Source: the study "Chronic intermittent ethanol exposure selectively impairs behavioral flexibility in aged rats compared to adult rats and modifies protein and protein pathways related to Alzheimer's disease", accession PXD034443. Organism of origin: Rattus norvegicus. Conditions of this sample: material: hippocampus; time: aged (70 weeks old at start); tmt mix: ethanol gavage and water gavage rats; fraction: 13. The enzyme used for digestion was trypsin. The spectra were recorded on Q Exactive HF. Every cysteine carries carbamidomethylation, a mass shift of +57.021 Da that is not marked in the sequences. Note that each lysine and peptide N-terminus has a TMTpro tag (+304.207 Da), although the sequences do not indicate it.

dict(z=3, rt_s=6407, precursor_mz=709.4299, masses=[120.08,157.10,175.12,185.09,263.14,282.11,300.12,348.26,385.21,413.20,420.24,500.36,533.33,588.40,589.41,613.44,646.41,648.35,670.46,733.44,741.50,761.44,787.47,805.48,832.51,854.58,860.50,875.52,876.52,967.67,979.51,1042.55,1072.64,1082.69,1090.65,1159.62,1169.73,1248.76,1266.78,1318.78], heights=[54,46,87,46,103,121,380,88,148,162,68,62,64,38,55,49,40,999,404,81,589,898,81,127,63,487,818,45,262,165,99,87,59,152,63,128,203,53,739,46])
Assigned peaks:
175.12 y1
500.36 y4
613.44 y5
670.46 y6
741.50 y7
854.58 y8
967.67 y9
1082.69 y10
1169.73 y11
1266.78 y12
420.24 b1
533.33 b2
648.35 b3
761.44 b4
860.50 b5
1159.62 b8
1248.76 y12-H2O
733.44 a4
832.51 a5
157.10 internal PS-CO
185.09 internal PS
282.11 internal PSD-H2O
300.12 internal PSD
413.20 internal PSDI
Shortlist:
1. DLDIVPSDIIAGLVLLR (confidence 99%)
Formula: C91[13C]7H169N21[15N]2O28
Share of listed intensity explained: 83%
Precursor neutral mass: 2125.268 Da
Residues whose order the peaks leave open: V14-L16